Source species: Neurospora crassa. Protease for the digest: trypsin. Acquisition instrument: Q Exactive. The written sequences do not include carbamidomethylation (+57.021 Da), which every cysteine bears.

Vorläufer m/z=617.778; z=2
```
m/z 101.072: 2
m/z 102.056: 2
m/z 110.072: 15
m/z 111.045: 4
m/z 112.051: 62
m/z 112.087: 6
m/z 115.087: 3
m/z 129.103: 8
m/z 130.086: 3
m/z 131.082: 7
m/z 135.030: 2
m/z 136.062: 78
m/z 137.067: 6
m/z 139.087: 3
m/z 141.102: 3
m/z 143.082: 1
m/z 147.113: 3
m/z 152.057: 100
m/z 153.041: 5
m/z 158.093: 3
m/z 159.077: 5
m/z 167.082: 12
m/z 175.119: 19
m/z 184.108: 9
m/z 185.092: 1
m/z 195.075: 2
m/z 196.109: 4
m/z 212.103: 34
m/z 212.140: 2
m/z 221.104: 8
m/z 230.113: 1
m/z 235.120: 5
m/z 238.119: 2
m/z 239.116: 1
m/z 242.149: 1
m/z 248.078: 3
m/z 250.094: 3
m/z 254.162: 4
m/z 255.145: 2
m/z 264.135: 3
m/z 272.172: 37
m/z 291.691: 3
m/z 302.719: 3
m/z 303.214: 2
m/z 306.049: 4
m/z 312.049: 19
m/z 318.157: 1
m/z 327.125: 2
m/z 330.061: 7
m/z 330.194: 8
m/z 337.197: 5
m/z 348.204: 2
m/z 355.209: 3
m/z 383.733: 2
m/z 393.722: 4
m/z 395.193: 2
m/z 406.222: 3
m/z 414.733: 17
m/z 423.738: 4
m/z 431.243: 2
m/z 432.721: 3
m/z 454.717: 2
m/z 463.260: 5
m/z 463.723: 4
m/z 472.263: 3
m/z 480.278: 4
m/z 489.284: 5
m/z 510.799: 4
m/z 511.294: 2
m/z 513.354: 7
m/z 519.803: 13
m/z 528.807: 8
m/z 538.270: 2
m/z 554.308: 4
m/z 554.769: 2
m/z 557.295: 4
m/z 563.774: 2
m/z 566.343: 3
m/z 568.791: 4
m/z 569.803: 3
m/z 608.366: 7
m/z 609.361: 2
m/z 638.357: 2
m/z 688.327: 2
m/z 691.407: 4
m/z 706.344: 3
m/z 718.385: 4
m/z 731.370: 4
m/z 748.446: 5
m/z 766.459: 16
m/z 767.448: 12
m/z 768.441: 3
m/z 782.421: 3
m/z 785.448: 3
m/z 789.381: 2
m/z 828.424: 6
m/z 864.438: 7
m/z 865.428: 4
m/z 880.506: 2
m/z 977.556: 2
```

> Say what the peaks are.
y1+ 175.119; y2+ 272.172; y5+ 706.344; b3+ 348.204; y1-NH3+ 158.093; y2-H2O+ 254.162; y2-NH3+ 255.145; y3-H3PO4+ 355.209; y5-H3PO4+ 608.366; y5-H2O+ 688.327; y6-H3PO4+ 789.381; y6-H3PO4++ 395.193; y7-H3PO4++ 463.723; b3-H2O+ 330.194; b4-H3PO4+ 431.243; parent-H3PO4++ 568.791; immonium H 110.072; immonium R-NH3 112.087

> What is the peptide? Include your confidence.
LPHT[+79.9663]PRT[+79.9663]PR (99%)

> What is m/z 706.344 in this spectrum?
The ion y5+ gives the peak at m/z 706.344; it corresponds to the last 5 residues (PRTPR), charge 1+.

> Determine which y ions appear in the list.
y1, y2 and y5.